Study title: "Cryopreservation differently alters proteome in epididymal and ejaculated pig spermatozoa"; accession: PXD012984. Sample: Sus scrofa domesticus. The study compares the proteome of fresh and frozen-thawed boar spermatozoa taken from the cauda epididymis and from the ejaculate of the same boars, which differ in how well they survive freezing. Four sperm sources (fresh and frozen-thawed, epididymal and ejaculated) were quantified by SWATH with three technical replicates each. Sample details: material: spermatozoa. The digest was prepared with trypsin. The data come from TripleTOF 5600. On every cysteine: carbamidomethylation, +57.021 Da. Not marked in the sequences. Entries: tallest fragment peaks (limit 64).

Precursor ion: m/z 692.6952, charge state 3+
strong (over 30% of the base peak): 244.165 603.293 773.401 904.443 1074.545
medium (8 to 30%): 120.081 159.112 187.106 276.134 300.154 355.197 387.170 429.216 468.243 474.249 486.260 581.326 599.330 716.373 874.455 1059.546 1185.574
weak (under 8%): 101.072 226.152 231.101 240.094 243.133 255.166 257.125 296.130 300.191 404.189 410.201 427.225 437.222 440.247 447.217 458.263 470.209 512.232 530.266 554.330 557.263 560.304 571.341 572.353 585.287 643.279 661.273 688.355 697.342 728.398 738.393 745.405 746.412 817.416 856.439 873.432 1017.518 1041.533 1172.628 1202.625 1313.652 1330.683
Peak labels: 101.072 (Imm-Q) | 120.081 (Imm-F) | 159.112 (a2) | 187.106 (b2) | 243.133 (IE internal) | 244.165 (y2) | 257.125 (QQ internal) | 276.134 (FQ internal) | 300.154 (IEG internal) | 300.191 (b3) | 355.197 (y3-18) | 404.189 (FQQ internal) | 427.225 (QQGL internal) | 468.243 (b5-18) | 474.249 (y4) | 486.260 (b5) | 571.341 (a6) | 581.326 (b6-18) | 585.287 (y5-18) | 599.330 (b6) | 603.293 (y5) | 716.373 (y6) | 728.398 (b7-18) | 746.412 (b7) | 773.401 (y7) | 874.455 (b8) | 904.443 (y8) | 1017.518 (y9) | 1041.533 (b10-18) | 1059.546 (b10) | 1074.545 (y10) | 1172.628 (b11) | 1185.574 (y11-17) | 1202.625 (y11) | 1313.652 (y12-17) | 1330.683 (y12)
Assignment: SVIEGLFQQGLMGIETEPK - 0.99
Modifications: none
Formula: C92H150N22O30S
Theoretical neutral mass: 2075.0609 Da
Mass error: +1.4 ppm
Intensity explained: 81%
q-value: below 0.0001
Order taken from the database: S1-V2, E4-G5, T16-E17, P18-K19